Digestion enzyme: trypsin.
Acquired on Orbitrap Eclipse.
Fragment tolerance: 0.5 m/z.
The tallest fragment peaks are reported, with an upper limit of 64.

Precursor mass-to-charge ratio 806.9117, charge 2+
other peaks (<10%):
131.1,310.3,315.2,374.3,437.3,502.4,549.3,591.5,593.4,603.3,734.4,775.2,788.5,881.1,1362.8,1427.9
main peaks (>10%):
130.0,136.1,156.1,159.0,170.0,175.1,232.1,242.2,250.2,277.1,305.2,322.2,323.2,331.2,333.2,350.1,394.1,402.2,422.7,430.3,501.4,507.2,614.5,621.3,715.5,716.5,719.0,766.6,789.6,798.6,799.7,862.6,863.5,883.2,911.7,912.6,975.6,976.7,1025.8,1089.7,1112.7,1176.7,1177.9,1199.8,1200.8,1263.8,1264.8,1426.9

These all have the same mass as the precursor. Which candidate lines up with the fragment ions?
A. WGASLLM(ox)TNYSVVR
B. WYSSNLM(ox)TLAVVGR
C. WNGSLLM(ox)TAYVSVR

WYSSNLM(ox)TLAVVGR (B). Number of matched b and y ions: 5 for A, 16 for B and 2 for C.

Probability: 99%
Ion assignments: a2 322.2; y12 1263.8; y8 862.6; y3 331.2; y7 715.5; y5 501.4; y12 13C 1264.8; y2 232.1; y11 1176.7; y9 975.6; y10 1089.7; y4 430.3; y6 614.5; b2 350.1; b9 1112.7; y7 13C 716.5; y8 13C 863.5; y11 13C 1177.9; y1 175.1; y9 13C 976.7; y13 1426.9; b5-NH3 621.3; immonium Y 136.1; y5 13C 502.4; b6-NH3 734.4; b3 437.3; y13 13C 1427.9